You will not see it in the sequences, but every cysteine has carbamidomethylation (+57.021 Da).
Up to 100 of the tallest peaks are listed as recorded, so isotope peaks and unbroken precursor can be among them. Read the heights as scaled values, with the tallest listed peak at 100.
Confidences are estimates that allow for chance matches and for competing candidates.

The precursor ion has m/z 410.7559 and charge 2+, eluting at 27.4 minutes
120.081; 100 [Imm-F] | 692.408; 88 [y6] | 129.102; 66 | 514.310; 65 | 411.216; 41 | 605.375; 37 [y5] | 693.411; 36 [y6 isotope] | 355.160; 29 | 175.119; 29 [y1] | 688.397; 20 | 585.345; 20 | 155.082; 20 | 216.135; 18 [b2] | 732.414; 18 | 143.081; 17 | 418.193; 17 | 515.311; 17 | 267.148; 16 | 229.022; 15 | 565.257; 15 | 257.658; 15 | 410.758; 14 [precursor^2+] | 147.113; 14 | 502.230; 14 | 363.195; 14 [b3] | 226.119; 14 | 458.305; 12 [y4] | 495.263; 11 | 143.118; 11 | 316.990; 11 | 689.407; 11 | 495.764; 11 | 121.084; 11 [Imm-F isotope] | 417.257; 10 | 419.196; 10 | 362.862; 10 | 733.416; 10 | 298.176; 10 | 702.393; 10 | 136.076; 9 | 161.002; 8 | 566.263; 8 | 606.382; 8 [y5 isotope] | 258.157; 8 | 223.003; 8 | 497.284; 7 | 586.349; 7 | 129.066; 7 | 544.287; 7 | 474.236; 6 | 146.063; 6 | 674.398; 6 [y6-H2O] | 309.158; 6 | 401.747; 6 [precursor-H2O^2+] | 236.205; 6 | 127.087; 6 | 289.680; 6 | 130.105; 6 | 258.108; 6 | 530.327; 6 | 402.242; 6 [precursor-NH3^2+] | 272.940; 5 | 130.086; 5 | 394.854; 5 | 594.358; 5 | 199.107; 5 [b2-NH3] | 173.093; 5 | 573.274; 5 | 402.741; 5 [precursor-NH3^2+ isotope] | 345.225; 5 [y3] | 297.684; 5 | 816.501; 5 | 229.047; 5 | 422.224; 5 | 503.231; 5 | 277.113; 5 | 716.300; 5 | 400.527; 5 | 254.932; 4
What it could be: {"KSFLVAR": "99%"}
Modifications: none
Chemical formula: C38H65N11O9
Protein: Tyrosine-protein phosphatase non-receptor type 23 (PTPN23, Q9H3S7)
Measured neutral mass: 819.497 Da
Probably mixed in: AAPGAEFAPNKR [z=3] - b2 143.081, y3 417.257, y4 514.310, y5 585.345, y6 732.414

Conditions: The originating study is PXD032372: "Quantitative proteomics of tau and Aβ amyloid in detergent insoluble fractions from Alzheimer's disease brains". Organism(s): Homo sapiens. The sample: material: frontal cortex; clinical group: Alzheimer's disease. Digestion was done with trypsin. Instrument used: Orbitrap Eclipse. Fragmentation used: HCD.